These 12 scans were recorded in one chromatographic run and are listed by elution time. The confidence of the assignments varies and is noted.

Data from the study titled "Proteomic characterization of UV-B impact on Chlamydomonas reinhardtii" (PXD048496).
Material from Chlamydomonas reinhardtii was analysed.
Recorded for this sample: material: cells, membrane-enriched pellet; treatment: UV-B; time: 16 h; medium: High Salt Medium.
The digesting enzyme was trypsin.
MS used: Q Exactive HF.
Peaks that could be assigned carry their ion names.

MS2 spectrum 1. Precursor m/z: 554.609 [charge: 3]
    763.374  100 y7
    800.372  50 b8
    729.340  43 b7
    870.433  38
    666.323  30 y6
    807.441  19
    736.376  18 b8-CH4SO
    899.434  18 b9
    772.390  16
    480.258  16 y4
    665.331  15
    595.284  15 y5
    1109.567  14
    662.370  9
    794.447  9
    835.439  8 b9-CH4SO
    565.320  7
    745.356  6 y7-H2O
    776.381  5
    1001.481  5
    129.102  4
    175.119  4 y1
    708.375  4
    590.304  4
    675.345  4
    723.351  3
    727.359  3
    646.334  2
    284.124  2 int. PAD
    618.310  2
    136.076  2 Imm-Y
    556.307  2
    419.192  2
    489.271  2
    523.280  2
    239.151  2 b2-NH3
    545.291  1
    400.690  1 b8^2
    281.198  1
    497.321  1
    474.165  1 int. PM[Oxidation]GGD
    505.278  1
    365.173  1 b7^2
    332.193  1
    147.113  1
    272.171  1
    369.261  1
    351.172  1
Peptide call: VRPM[Oxidation]GGDAVPADYAAR
Probability correct: 0.90
Next best: n/a
Share of listed intensity explained: 64% | Taxon: Chlamydomonas reinhardtii | Observed mass: 1660.805 Da

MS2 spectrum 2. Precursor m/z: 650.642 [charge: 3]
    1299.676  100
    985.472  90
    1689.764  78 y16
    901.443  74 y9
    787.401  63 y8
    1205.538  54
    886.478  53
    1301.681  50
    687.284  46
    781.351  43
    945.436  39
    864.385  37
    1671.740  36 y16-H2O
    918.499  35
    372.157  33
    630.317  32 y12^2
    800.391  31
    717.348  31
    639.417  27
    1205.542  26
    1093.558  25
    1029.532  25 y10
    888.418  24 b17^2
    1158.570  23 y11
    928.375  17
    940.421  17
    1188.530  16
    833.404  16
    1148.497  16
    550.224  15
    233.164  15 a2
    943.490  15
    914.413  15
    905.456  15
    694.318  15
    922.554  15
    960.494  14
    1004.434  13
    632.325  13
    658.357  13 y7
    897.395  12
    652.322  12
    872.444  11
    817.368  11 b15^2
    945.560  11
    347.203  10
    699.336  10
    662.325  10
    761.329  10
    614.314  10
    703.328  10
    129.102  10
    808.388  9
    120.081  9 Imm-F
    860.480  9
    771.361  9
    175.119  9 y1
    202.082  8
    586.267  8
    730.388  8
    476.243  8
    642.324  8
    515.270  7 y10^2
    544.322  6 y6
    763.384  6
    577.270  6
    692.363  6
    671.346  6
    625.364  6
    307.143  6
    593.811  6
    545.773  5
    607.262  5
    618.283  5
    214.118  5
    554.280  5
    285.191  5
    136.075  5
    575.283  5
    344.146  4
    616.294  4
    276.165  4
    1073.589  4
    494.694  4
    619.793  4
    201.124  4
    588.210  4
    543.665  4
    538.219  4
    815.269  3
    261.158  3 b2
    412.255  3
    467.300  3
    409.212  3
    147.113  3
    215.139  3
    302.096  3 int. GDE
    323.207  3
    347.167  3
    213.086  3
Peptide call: FLGDEETEKNENAGVAAR
Probability correct: 0.99
Next best: n/a
Share of listed intensity explained: 25% | Taxon: Chlamydomonas reinhardtii | Observed mass: 1948.904 Da
Further peaks fit a co-eluting peptide: NSDLDAEGYAQVHNEC[Carbamidomethyl]K/3 at m/z 650.61, with y1 147.11, b2 202.08, y2 307.14, y4 550.22, y5 687.28, y7 914.41, y10 1205.54

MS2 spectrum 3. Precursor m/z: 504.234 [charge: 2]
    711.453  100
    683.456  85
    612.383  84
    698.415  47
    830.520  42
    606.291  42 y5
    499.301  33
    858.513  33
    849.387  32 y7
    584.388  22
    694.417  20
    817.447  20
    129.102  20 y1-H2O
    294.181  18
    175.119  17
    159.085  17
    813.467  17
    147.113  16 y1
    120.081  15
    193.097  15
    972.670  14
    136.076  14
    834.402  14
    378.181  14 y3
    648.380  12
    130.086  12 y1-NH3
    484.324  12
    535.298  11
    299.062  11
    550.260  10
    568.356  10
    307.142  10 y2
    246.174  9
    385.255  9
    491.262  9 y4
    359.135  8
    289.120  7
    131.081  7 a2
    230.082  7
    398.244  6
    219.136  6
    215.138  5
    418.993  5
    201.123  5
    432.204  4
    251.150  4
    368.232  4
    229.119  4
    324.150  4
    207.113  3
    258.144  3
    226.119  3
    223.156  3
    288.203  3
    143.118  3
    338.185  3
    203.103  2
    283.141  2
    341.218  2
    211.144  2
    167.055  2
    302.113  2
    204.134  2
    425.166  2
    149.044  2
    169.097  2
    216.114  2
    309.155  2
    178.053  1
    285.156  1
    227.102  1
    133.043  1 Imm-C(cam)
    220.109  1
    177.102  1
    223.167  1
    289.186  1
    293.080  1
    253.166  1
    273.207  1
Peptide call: SAGWDLAC[Carbamidomethyl]K
Probability correct: 0.90
Next best: n/a
Share of listed intensity explained: 16% | Observed mass: 1006.453 Da

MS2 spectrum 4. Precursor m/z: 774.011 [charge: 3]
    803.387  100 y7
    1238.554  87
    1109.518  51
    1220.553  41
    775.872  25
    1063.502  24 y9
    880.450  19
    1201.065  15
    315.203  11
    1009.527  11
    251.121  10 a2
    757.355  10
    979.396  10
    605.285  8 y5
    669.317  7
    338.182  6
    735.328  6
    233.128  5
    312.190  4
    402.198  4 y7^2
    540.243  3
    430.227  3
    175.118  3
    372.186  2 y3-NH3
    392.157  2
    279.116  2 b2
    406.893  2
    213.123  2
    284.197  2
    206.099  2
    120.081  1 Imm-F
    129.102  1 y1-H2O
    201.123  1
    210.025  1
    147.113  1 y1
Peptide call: MFFDGSKDGSGQPYPTSEQNK
Probability correct: 0.90
Next best: n/a
Share of listed intensity explained: 32% | Observed mass: 2319.011 Da

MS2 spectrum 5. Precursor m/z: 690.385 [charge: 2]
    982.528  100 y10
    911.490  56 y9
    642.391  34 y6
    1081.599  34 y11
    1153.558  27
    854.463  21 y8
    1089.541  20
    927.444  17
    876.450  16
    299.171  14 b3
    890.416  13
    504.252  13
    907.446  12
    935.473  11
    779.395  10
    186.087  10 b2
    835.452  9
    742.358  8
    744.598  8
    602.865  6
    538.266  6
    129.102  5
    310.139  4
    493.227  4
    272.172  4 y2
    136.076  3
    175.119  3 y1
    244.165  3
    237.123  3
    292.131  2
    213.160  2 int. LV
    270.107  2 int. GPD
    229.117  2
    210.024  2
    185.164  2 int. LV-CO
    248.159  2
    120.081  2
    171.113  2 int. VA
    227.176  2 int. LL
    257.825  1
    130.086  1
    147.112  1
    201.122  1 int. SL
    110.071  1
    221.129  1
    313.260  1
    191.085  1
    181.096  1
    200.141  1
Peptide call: GQLVAGPDGSLLPR
Probability correct: 0.99
Next best: n/a
Share of listed intensity explained: 57% | Taxon: Chlamydomonas reinhardtii | Observed mass: 1378.755 Da

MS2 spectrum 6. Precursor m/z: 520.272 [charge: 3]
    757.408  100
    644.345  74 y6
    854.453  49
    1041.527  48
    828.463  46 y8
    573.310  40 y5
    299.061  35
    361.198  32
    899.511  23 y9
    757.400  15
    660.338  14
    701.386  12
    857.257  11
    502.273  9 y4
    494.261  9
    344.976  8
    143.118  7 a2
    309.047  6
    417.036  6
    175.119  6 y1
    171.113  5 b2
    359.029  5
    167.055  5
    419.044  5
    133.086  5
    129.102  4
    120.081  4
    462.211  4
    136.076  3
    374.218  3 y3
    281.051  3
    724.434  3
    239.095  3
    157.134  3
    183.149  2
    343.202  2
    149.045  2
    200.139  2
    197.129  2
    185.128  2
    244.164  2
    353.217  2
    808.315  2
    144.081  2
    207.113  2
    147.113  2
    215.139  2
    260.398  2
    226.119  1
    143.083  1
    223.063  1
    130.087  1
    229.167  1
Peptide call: GLAATDMAALAAQQAR
Probability correct: 0.99
Next best: n/a
Share of listed intensity explained: 33% | Taxon: Chlamydomonas reinhardtii | Observed mass: 1557.794 Da

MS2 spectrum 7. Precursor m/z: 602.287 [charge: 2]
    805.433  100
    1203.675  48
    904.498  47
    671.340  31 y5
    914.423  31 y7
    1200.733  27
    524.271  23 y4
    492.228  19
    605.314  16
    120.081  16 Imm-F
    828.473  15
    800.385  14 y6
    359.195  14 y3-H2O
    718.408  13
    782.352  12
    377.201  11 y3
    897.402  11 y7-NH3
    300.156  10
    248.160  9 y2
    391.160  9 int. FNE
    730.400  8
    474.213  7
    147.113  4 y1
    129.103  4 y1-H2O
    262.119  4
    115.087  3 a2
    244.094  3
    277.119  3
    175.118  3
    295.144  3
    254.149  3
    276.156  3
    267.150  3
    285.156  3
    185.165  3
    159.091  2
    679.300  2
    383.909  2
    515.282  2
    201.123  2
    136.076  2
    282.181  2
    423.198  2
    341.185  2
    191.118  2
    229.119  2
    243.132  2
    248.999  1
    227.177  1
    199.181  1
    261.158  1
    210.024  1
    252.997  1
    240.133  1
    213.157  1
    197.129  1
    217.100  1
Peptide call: AAFNEFFETK
Probability correct: 0.99
Next best: n/a
Share of listed intensity explained: 32% | Taxon: Chlamydomonas reinhardtii | Observed mass: 1202.559 Da
Further peaks fit a co-eluting peptide: ADIVSLIDTEK/2 at m/z 602.33, with y2 276.16, b3 300.16, y4 492.23, y5 605.31, y7 805.43, y8 904.50

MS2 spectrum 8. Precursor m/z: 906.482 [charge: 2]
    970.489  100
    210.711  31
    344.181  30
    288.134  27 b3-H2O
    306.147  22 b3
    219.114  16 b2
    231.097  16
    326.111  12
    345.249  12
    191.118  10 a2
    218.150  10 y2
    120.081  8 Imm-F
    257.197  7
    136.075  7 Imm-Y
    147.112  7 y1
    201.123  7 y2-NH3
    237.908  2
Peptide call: FASIENGTLTYNVAIAK
Probability correct: 0.90
Next best: n/a
Share of listed intensity explained: 35% | Observed mass: 1810.949 Da

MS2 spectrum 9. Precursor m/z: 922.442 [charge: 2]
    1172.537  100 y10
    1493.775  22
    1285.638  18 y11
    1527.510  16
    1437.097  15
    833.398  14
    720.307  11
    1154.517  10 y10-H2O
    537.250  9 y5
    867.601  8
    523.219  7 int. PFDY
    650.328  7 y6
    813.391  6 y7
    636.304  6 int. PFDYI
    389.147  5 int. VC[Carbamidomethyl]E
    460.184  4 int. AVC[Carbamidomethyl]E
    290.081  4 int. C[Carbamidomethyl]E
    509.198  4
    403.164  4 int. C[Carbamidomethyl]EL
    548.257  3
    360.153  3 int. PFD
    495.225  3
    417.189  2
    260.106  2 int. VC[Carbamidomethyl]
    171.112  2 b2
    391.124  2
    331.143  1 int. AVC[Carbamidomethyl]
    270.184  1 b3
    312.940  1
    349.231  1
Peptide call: VAVC[Carbamidomethyl]ELPFDYISSDTK
Probability correct: 0.90
Next best: n/a
Share of listed intensity explained: 65% | Taxon: Chlamydomonas reinhardtii | Observed mass: 1842.869 Da

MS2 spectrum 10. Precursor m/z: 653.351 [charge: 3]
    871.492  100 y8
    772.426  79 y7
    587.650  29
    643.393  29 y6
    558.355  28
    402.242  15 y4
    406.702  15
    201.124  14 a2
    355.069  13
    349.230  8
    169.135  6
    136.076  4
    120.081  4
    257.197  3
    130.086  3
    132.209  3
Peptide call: DLGM[Oxidation]KVEQAVVEQLGVAR
Probability correct: 0.60
Next best: n/a
Observed mass: 1957.031 Da

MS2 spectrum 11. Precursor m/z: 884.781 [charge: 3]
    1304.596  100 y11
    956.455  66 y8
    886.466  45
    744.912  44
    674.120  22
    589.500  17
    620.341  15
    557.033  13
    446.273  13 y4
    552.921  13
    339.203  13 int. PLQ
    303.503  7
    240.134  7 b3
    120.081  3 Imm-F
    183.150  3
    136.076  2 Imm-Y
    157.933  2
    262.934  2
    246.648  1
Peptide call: AAPLQPSAPLTSTISNFYMTDAISR
Probability correct: 0.60
Next best: n/a
Observed mass: 2651.321 Da

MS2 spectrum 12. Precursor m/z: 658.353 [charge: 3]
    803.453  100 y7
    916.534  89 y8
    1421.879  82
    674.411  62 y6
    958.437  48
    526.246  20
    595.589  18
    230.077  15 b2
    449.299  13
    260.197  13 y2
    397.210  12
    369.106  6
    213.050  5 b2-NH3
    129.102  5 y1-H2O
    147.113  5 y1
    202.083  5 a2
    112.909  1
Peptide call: DNTGDVDKLVLEAETILK
Probability correct: 0.90
Next best: n/a
Share of listed intensity explained: 60% | Taxon: Chlamydomonas reinhardtii | Observed mass: 1972.037 Da